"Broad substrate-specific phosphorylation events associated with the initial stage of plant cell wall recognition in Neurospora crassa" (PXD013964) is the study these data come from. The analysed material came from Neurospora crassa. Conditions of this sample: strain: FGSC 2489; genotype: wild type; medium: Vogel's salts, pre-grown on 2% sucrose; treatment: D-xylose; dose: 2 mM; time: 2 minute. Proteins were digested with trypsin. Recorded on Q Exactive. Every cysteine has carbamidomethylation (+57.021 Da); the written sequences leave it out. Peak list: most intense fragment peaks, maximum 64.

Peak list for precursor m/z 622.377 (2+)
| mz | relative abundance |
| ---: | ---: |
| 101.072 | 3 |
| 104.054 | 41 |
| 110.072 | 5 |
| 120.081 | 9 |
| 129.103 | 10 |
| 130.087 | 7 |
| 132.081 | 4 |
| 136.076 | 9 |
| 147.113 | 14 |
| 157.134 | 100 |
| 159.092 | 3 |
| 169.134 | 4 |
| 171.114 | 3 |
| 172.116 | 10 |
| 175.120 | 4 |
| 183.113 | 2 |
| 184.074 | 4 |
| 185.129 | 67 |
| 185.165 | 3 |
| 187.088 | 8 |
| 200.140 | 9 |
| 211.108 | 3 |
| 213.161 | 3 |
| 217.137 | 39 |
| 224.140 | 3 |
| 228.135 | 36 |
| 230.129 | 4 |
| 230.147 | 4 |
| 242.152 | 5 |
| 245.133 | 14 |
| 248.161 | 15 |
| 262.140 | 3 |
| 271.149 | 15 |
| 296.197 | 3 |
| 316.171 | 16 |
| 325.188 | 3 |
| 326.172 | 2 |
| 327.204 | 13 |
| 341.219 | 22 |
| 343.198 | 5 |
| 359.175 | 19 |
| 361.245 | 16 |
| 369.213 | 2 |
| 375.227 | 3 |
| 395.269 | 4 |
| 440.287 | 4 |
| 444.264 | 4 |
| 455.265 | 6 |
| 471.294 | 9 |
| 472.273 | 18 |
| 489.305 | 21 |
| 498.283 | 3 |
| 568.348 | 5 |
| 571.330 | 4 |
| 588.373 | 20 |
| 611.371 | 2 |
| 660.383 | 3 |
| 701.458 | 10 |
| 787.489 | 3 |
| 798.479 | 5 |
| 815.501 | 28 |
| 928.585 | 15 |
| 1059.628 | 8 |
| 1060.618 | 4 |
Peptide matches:
1. AIMLNLVQLTK (prob. 0.99)
Elemental formula: C56H102N14O15S; Calculated monoisotopic mass: 1242.7370 Da; Organism: Neurospora crassa; Stretches of unproven order: A1-I2
Labelled peaks: y1 = 147.113; y2 = 248.161; y3 = 361.245; y4 = 489.305; y5 = 588.373; y6 = 701.458; y7 = 815.501; y8 = 928.585; y9 = 1059.628; b2 = 185.129; b3 = 316.171; y1-H2O = 129.103; y1-NH3 = 130.087; y4-H2O = 471.294; y4-NH3 = 472.273; y7-NH3 = 798.479; a2 = 157.134; internal LV-CO = 185.165; internal LN-CO = 200.140; internal LV = 213.161; internal IM-CO = 217.137; internal LN = 228.135; internal QL = 242.152; internal IM = 245.133; internal QLT-H2O = 325.188; internal NLV = 327.204; internal LNL = 341.219; internal QLT = 343.198; internal MLN = 359.175; internal LNLV = 440.287; internal NLVQ = 455.265; imm. Q = 101.072; imm. M = 104.054